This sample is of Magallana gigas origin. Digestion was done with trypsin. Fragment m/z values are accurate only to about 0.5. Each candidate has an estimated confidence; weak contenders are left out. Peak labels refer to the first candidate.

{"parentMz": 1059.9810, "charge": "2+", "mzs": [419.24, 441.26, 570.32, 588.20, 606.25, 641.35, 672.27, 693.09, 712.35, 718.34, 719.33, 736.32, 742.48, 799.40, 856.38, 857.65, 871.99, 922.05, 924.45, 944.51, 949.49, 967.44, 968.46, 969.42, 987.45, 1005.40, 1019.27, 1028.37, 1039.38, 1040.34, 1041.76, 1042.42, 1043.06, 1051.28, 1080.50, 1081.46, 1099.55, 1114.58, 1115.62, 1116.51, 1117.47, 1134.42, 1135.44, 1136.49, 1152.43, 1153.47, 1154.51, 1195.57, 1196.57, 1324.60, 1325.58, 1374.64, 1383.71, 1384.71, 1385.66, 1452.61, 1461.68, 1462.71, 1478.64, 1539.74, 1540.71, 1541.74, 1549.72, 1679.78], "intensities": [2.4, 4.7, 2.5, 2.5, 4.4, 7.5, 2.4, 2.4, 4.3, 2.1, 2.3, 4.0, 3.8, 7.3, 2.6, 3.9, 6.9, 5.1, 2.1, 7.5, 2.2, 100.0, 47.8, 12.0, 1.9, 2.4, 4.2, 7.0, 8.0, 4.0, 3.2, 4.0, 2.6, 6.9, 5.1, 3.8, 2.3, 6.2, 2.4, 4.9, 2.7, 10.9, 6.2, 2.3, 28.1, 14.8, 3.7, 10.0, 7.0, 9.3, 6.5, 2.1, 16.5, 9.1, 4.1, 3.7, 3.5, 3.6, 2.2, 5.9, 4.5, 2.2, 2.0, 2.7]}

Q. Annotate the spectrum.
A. 441.26 = y3 +MYK; 570.32 = y4 +E; 641.35 = y5 +A; 712.35 = y6 +A; 799.40 = y7 +S; 967.44 = y9 +PA; 1080.50 = y10 +I; 1195.57 = y11 +D; 1324.60 = y12 +E; 1452.61 = y13 +Q; 1539.74 = y14 +S; 922.05 = y17++ +ESS; 924.45 = b8; 1039.38 = b9 +D; 1152.43 = b10 +I; 1478.64 = b14; 1549.72 = b15 +A; 949.49 = y9-H2O; 1134.42 = b10-H2O; 1461.68 = b14-NH3; 968.46 = y9 isotope; 1040.34 = b9 isotope; 1081.46 = y10 isotope; 1153.47 = b10 isotope; 1196.57 = y11 isotope; 1325.58 = y12 isotope; 1462.71 = b14-NH3 isotope; 1540.71 = y14 isotope

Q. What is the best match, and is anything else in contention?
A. YLESSSQEDIPASAAEMYK
Posterior probability: 0.99

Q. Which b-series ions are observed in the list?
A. b8, b9, b10, b14 and b15.

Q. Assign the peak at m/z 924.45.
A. Ion: b8. m/z: 924.45. Corresponds to the first 8 residues (YLESSSQE), charge 1+.

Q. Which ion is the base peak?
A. That peak, m/z 967.44, is y9: the last 9 residues (PASAAEMYK), charge 1+.